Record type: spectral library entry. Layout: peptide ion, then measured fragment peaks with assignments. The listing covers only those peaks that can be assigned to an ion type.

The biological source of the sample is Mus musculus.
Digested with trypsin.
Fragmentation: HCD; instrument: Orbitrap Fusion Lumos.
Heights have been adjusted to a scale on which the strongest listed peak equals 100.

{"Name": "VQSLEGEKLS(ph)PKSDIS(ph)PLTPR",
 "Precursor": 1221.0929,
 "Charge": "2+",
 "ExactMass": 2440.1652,
 "Mz": [583.357, 1172.599, 272.172, 1192.665, 1172.100, 1053.554, 765.462, 966.529, 967.520, 297.156, 373.219, 228.134, 175.118, 984.535, 652.381, 750.363, 1065.503, 315.167, 1290.652, 1480.772, 863.448, 880.484, 410.242],
 "rel_int": [100, 95, 81, 47, 45, 36, 34, 27, 26, 21, 21, 19, 18, 17, 15, 13, 13, 12, 10, 10, 10, 9, 9],
 "annotation": ["y5", "p-H3PO4 2+ 13C", "y2", "y11-H3PO4", "p-H3PO4 2+", "b10-H3PO4", "y7-H3PO4", "b9-H2O", "b9-NH3", "b3-H2O", "y3", "b2", "y1", "b9", "y6-H3PO4", "y6", "y9", "b3", "y11", "b14-H3PO4", "y7", "y8-H3PO4", "b4-H2O"]}
Estimated confidence: probable, 95%

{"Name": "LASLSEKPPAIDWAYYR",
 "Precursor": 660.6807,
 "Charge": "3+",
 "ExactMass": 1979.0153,
 "Mz": [1251.617, 626.313, 758.363, 873.393, 157.133, 185.128, 1154.563, 572.285, 173.128, 201.123, 240.134, 254.150, 501.246, 272.161, 159.091, 898.455, 494.262, 798.896, 798.400, 345.180, 175.119, 690.858, 217.081, 994.554, 1057.523, 690.359, 577.789, 288.156, 338.183, 1379.722, 266.151, 169.097, 258.145, 159.078],
 "rel_int": [100, 48, 33, 28, 28, 24, 22, 16, 16, 13, 13, 12, 12, 11, 11, 11, 9, 9, 8, 7, 7, 6, 6, 6, 6, 6, 5, 4, 4, 4, 4, 4, 4, 4],
 "annotation": ["y10", "y10 2+", "y5", "y6", "a2", "b2", "y9", "y4", "int. SL-CO", "int. SL", "int. EK-H2O", "b3-H2O", "y3", "b3", "immonium W", "y15 2+", "int. PPAID", "y13 2+ 13C", "y13 2+", "int. SEK", "y1", "y11 2+ 13C", "int. SE", "b10", "y8", "y11 2+", "y9 2+", "int. SLS", "y2", "y11", "int. PPA", "int. PA", "int. EK", "int. AS"]}
Estimated confidence: confident, 99%